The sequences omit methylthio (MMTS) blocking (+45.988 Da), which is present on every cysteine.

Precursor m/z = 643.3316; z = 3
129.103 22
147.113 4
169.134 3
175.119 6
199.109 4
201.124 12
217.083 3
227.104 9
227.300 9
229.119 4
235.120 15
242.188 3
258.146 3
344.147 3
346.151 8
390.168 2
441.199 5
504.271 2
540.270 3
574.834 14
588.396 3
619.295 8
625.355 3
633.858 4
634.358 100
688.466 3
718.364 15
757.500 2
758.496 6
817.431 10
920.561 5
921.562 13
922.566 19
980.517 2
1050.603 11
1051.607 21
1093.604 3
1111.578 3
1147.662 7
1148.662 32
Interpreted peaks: 147.113 is y1 | 504.271 is y4 | 619.295 is y5 | 718.364 is y6 | 817.431 is y7 | 242.188 is b2 | 1111.578 is b10 | 129.103 is y1-H2O | 258.146 is y2-H2O
Peptide: LKPVEDVNSEVVDEVEK (fairly high, 90%)
PTMs: none | Calculated monoisotopic mass: 1926.9786 Da | Precursor mass error: -2.9 ppm | Bonds covered: 6 of 16 | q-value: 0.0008 | Neutral mass: 1926.973 Da | Residues whose order the peaks leave open: L1-K2, P3-E10, E14-E16

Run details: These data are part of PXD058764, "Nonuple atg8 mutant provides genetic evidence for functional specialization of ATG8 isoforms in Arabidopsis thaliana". The origin of the sample is Arabidopsis thaliana. Seedlings in ½ MS or nitrogen-free ½ MS overnight, 50 µM biotin 1 h; streptavidin pull-down, on-bead trypsin digestion; nanoLC C18 120 min gradient, Orbitrap Exploris 480 DDA with FAIMS (CV −45/−60/−75 V). Conditions of this sample: strain: Col-0; material: seedlings, 7-day-old; extract: streptavidin pull-down of biotinylated proteins, on-bead trypsin digest. The digestion used trypsin. Fragmentation was carried out by HCD, with Orbitrap Exploris 480 as the instrument.